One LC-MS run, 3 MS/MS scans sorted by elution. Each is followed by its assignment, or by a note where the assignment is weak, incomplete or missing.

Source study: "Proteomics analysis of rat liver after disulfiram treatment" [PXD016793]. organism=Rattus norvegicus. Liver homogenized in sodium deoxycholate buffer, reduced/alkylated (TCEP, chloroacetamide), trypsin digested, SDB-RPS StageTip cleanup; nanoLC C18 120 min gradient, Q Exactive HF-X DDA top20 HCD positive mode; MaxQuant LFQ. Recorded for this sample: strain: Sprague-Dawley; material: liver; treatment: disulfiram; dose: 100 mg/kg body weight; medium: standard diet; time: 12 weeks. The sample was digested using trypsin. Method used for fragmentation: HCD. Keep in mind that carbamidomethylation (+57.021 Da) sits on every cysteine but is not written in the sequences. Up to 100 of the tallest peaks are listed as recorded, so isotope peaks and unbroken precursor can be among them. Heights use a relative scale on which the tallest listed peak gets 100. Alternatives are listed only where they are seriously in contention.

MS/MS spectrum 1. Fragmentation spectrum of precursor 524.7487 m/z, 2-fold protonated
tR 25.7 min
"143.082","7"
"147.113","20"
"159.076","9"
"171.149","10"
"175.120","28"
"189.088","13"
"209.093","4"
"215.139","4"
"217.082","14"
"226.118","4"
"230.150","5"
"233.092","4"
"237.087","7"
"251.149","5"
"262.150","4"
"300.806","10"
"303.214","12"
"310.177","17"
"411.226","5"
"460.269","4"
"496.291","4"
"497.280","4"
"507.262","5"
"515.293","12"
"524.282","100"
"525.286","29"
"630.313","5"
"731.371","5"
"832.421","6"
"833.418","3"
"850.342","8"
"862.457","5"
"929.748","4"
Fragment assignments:
- y1, 175.120
- y2, 303.214
- y4, 515.293
- y5, 630.313
- y6, 731.371
- y7, 832.421
- b2, 217.082
- y4-H2O, 497.280
- a2, 189.088
- y7 M+1, 833.418
Peptide: SETTDPDKR
ID confidence: confident
Alternative assignments: nothing close
Molecular formula: C41H69N13O19
Calculated mass: 1047.4833 Da
Termini: one end was not made by the enzyme
Order not fixed by the main ion series: S1-E2, P6-D7

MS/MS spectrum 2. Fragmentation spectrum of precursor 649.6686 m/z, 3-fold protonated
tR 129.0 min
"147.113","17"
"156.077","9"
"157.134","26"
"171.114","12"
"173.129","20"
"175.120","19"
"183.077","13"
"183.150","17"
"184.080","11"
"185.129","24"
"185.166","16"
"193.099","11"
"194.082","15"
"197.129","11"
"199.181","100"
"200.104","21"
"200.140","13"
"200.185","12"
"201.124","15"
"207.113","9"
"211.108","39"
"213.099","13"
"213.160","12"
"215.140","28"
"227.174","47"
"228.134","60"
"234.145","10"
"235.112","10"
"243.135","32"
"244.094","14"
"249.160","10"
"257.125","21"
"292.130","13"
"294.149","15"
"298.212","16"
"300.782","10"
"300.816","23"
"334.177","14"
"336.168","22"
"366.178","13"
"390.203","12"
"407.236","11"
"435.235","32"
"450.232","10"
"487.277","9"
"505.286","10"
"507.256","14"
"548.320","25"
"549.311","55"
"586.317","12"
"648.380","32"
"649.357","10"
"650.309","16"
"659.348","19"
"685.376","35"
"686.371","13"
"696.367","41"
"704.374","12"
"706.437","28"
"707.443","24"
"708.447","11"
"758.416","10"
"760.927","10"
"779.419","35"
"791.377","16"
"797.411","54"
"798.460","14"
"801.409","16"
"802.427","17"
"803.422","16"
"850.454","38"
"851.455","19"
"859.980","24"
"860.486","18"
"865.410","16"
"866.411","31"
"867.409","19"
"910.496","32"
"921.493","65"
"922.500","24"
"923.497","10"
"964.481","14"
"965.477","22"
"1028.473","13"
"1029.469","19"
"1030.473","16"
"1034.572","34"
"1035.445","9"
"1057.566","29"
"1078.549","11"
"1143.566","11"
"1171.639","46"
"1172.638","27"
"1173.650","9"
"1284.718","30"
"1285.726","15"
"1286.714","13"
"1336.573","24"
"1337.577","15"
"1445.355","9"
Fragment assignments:
- y1, 147.113
- y2, 234.145
- y4, 507.256
- y6, 791.377
- y8, 1035.445
- y11, 1336.573
- b2, 227.174
- b3, 298.212
- a2, 199.181
- a2 M+1, 200.185
- y11 M+1, 1337.577
Peptide: LIALSIDSVEDHFAW(ox)SK
ID confidence: possible
Alternative assignments: nothing close

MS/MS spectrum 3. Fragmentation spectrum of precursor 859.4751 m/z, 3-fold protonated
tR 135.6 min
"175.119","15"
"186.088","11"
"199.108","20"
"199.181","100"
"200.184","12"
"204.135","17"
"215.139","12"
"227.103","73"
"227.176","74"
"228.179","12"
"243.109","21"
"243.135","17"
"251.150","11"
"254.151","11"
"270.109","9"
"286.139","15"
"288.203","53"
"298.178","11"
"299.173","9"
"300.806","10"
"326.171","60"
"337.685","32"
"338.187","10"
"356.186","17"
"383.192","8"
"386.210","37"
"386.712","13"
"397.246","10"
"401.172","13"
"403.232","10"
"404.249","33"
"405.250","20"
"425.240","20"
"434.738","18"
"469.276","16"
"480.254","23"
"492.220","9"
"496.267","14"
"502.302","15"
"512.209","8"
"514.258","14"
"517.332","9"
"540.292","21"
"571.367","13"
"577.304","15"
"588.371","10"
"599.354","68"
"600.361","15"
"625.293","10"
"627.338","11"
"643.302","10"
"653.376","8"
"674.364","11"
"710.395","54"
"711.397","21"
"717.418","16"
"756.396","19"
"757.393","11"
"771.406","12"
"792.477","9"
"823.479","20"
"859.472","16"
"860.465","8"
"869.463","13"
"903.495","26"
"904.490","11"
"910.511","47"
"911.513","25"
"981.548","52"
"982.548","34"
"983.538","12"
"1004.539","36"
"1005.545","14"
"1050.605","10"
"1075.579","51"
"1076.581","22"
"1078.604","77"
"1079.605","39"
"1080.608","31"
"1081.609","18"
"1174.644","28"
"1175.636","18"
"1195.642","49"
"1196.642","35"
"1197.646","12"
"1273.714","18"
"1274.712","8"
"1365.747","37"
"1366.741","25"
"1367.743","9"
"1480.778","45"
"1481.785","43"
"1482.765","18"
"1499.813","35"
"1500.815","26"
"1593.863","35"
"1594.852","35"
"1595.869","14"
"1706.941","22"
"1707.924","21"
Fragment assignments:
- y1, 175.119
- y2, 288.203
- y3, 403.232
- y4, 540.292
- y5, 653.376
- y6, 710.395
- y7, 823.479
- y8, 910.511
- y9, 981.548
- y11, 1195.642
- y13, 1365.747
- y14, 1480.778
- y15, 1593.863
- y16, 1706.941
- b2, 227.176
- b8, 756.396
- b4-H2O, 425.240
- a2, 199.181
- int. GQ, 186.088
- int. LE-CO, 215.139
- int. GGQ, 243.109
- int. LE, 243.135
- int. LH, 251.150
- int. IDG, 286.139
- int. GQI, 299.173
- a2 M+1, 200.184
- b2 M+1, 228.179
- y6 M+1, 711.397
- b8 M+1, 757.393
- y8 M+1, 911.513
- y9 M+1, 982.548
- y11 M+1, 1196.642
- y11 M+2, 1197.646
- y13 M+1, 1366.741
- y13 M+2, 1367.743
- y14 M+1, 1481.785
Peptide: ILESAGGQIIIDGIDVASIGLHDLR picked at isotope +1
ID confidence: confident
Alternative assignments: nothing close
Molecular formula: C113H191N31O37
Calculated mass: 2574.4017 Da
Order not fixed by the main ion series: E3-Q8, G13-I14, D15-V16